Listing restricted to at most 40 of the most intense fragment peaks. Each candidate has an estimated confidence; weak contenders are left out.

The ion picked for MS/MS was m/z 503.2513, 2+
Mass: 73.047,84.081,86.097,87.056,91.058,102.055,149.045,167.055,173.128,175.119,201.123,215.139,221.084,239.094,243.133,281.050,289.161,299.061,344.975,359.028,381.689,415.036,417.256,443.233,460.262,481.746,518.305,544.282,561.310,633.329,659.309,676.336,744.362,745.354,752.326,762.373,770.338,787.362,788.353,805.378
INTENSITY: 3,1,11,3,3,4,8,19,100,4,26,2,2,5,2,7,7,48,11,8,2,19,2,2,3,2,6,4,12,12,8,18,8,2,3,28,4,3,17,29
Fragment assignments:
86.097 immonium L/I
87.056 immonium N
102.055 immonium E
173.128 a2
175.119 y1
201.123 b2
215.139 internal LE-CO
243.133 internal LE
289.161 y2
443.233 y3-NH3
460.262 y3
544.282 y4-NH3
561.310 y4
659.309 y5-NH3
676.336 y5
787.362 y6-H2O
788.353 y6-NH3
805.378 y6
Peptide call: SLEDTK[Carbamyl]NR 0.90
Error: -0.6 ppm
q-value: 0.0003
Protein: Keratin, type I cytoskeletal 9 (KRT9, P35527)
Residues whose order the peaks leave open: S1-L2

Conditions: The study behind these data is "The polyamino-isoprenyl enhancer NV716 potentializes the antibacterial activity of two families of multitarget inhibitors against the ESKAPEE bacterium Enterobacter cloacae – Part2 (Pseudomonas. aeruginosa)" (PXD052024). This one is from Pseudomonas aeruginosa BWHPSA046. Experimental condition: strain: PAO1; material: total cell lysate; extract: streptavidin enrichment of desthiobiotin-clicked proteins. Cleaved with trypsin. Instrument for these spectra: Q Exactive Plus. Peaks come from MaxQuant's processed lists, in which most multiply charged fragments are given as 1+.